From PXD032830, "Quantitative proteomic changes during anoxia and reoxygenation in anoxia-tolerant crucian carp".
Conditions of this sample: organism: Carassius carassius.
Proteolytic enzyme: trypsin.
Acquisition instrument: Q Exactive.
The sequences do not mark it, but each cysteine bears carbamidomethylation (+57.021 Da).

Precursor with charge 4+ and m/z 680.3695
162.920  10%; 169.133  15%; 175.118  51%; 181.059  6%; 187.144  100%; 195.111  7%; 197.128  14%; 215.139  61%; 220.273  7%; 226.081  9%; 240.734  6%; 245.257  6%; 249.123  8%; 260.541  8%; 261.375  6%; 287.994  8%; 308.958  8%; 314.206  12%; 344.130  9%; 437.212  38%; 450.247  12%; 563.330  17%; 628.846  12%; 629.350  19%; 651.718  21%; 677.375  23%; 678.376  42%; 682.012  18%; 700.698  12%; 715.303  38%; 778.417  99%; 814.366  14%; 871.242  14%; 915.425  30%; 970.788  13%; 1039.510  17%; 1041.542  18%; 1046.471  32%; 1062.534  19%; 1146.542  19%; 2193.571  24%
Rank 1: KLLEGEESRITVPVQNFTNLQFR
Conf.: 90%
Mods: none | Chemical formula: C121H196N34O37 | Monoisotopic mass: 2717.4501 Da | Error: -0.4 ppm | Backbone bonds with an ion: 7 of 22 | Neutral mass: 2717.449 Da | Residues the ladder does not order: K1-T11, P13-F17, Q21-F22
Explained peaks:
162.920  10% <?>; 169.133  15% <b3-H2O++>; 175.118  51% <y1>; 181.059  6% <?>; 187.144  100% <?>; 195.111  7% <?>; 197.128  14% <?>; 215.139  61% <?>; 220.273  7% <?>; 226.081  9% <?>; 240.734  6% <?>; 245.257  6% <?>; 249.123  8% <?>; 260.541  8% <?>; 261.375  6% <?>; 287.994  8% <?>; 308.958  8% <?>; 314.206  12% <internal-ITV>; 344.130  9% <?>; 437.212  38% <?>; 450.247  12% <y3>; 563.330  17% <y4>; 628.846  12% <b11++>; 629.350  19% <?>; 651.718  21% <?>; 677.375  23% <y5>; 678.376  42% <b12++>; 682.012  18% <?>; 700.698  12% <?>; 715.303  38% <?>; 778.417  99% <y6>; 814.366  14% <?>; 871.242  14% <?>; 915.425  30% <?>; 970.788  13% <?>; 1039.510  17% <?>; 1041.542  18% <?>; 1046.471  32% <?>; 1062.534  19% <?>; 1146.542  19% <?>; 2193.571  24% <?>